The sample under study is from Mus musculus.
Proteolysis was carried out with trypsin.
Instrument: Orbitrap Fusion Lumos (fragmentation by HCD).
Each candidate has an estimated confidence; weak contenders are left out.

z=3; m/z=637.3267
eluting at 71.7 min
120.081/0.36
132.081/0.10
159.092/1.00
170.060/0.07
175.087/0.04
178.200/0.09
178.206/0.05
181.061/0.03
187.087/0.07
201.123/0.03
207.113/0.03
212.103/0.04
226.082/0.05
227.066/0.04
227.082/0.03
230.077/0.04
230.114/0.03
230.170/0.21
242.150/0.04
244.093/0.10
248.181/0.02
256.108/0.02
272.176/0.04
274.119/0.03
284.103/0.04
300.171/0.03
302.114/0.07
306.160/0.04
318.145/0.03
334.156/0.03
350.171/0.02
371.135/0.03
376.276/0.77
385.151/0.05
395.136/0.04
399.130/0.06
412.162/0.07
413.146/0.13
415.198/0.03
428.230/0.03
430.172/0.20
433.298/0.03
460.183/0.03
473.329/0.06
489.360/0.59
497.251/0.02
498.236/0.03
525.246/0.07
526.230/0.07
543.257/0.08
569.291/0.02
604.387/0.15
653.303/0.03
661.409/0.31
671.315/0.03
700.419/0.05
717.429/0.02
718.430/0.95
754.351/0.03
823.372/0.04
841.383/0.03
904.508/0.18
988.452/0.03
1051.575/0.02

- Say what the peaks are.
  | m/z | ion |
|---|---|
| 120.08 | immonium F |
| 159.09 | immonium W |
| 212.10 | QT-H2O internal |
| 226.08 | b(2)-H2O |
| 227.07 | b(2)-NH3 |
| 230.08 | GGD internal |
| 230.11 | QT internal |
| 230.17 | whole tag |
| 242.15 | LQ internal |
| 244.09 | b(2) |
| 272.18 | WL-CO internal |
| 274.12 | DW-CO internal |
| 300.17 | WL internal |
| 302.11 | DW internal |
| 306.16 | FW-CO internal |
| 334.16 | FW internal |
| 376.28 | y(1) |
| 412.16 | b(3)-H2O |
| 413.15 | b(3)-NH3 |
| 415.20 | DWL internal |
| 428.23 | WLQ internal |
| 430.17 | b(3) |
| 489.36 | y(2) |
| 525.25 | b(4)-H2O |
| 526.23 | b(4)-NH3 |
| 543.26 | b(4) |
| 604.39 | y(3) |
| 653.30 | b(5)-H2O |
| 661.41 | y(4) |
| 671.32 | b(5) |
| 700.42 | y(5)-H2O |
| 718.43 | y(5) |
| 754.35 | b(6)-H2O |
| 841.38 | b(7)-H2O |
| 904.51 | y(6) |
| 988.45 | b(8)-H2O |
| 1051.58 | y(7) |

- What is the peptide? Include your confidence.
  QDWLQTSFWGGDLK(tmt) (99%)